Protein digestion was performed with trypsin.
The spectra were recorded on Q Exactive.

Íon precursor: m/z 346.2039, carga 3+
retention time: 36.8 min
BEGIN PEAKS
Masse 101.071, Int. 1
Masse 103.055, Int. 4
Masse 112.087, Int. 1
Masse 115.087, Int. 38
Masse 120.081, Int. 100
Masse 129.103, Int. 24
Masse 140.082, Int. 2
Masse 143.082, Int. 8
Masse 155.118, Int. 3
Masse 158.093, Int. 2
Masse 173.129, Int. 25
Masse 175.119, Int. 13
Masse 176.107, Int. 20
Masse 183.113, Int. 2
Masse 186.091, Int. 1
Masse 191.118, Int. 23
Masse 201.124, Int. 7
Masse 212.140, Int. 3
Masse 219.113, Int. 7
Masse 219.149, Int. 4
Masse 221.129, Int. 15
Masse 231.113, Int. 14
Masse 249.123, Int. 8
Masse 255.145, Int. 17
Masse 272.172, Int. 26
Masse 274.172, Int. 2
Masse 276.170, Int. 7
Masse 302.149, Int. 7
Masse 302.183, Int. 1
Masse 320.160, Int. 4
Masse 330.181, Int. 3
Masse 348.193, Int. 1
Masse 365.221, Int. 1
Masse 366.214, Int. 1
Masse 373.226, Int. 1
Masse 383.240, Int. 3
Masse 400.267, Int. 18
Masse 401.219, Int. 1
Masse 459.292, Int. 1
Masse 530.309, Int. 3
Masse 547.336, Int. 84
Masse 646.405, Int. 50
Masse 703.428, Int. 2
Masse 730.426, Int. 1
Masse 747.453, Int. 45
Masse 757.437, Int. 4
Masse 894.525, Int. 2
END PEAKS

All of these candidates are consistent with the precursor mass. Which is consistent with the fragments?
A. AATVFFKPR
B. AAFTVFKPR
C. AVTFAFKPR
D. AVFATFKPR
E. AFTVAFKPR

AAFTVFKPR, option B.

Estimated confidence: 99%
Fragment ions: imm. R-NH3 at 112.087, a2 at 115.087, imm. F at 120.081, b2 at 143.082, y1-NH3 at 158.093, internal-TV-CO at 173.129, y1 at 175.119, internal-TV-H2O at 183.113, internal-AF-CO at 191.118, internal-TV at 201.124, internal-AF at 219.113, internal-FT-CO at 221.129, internal-FT-H2O at 231.113, internal-FT at 249.123, y2-NH3 at 255.145, y2 at 272.172, y4++ at 274.172, internal-FK at 276.170, internal-AFT-H2O at 302.149, internal-AFT at 320.160, internal-FTV-H2O at 330.181, internal-FTV at 348.193, y6-H2O++ at 365.221, internal-FKP at 373.226, y3-NH3 at 383.240, y3 at 400.267, y4-NH3 at 530.309, y4 at 547.336, y5 at 646.405, y6-NH3 at 730.426, y6 at 747.453, y7 at 894.525